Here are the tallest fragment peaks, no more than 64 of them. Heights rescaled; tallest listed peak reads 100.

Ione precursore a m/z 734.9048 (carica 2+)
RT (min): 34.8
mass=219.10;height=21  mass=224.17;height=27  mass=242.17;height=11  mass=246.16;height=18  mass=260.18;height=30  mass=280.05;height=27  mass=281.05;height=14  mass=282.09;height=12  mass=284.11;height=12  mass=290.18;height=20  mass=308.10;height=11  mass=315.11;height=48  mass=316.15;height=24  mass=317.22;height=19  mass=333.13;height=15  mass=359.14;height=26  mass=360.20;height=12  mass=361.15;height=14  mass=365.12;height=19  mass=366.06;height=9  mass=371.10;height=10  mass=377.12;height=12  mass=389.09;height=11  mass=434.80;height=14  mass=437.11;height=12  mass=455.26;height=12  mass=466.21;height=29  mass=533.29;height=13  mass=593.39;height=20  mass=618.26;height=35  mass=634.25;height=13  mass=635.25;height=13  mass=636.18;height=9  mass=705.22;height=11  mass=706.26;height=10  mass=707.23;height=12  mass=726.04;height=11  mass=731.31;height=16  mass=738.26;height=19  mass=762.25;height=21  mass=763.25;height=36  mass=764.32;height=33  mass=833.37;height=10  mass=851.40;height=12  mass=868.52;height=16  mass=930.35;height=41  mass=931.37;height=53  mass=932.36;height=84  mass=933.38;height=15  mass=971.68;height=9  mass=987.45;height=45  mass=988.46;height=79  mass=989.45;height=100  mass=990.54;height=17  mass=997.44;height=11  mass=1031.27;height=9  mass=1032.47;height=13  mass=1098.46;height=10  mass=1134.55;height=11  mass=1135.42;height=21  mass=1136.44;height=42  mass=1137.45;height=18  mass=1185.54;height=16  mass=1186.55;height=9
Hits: {"LGLSTEHIGTAELK": 0.90}
PTMs: none | Chemical formula: C64H109N17O22 | Calculated mass: 1467.7933 Da | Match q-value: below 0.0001 | From protein: Uncharacterized protein YdcI (ydcI, O31489)
Fragment ions: 242.17: y2-H2O; 260.18: y2; 284.11: b3; 371.10: b4; 389.09: y3; 434.80: y8(2+); 593.39: y11(2+); 618.26: y6; 726.04: precursor-H2O(2+); 731.31: y7; 738.26: b7; 833.37: b8-H2O; 851.40: b8; 868.52: y8; 997.44: y9; 1098.46: y10; 1185.54: y11; 1186.55: y11 iso1

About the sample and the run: The sample derives from Bacillus subtilis subsp. subtilis NCIB 3610 = ATCC 6051 = DSM 10. Conditions of this sample: strain: NCIB 3610; material: pellicle biofilm cells; time: 32 h. Peptides were produced with trypsin as the protease. Ions fragmented via HCD. The fragment scans are low resolution (about ±0.5 m/z).